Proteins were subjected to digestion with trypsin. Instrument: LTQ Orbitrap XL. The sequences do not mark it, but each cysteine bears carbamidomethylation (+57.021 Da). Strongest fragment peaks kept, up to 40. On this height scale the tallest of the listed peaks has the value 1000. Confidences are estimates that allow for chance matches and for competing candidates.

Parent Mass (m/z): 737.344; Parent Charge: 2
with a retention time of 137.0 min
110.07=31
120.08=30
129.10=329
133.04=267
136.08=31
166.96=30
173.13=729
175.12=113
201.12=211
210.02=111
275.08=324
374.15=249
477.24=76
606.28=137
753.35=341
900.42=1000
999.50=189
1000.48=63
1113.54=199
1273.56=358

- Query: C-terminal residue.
  Arginine, written R.

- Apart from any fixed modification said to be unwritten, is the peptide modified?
  No, there is none to report.

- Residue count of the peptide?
  12 amino acid residues.

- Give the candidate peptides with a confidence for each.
  #1 TVCNVFFENSTR 0.99

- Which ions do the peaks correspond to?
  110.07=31 unknown
120.08=30 Imm-F
129.10=329 unknown
133.04=267 Imm-C(cam)
136.08=31 unknown
166.96=30 unknown
173.13=729 a2
175.12=113 y1
201.12=211 b2
210.02=111 unknown
275.08=324 internal-CN
374.15=249 internal-VCN
477.24=76 y4
606.28=137 y5
753.35=341 y6
900.42=1000 y7
999.50=189 y8
1000.48=63 unknown
1113.54=199 y9
1273.56=358 y10

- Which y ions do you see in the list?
  y1, y4, y5, y6, y7, y8, y9 and y10.

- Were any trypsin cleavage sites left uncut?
  Count: 0.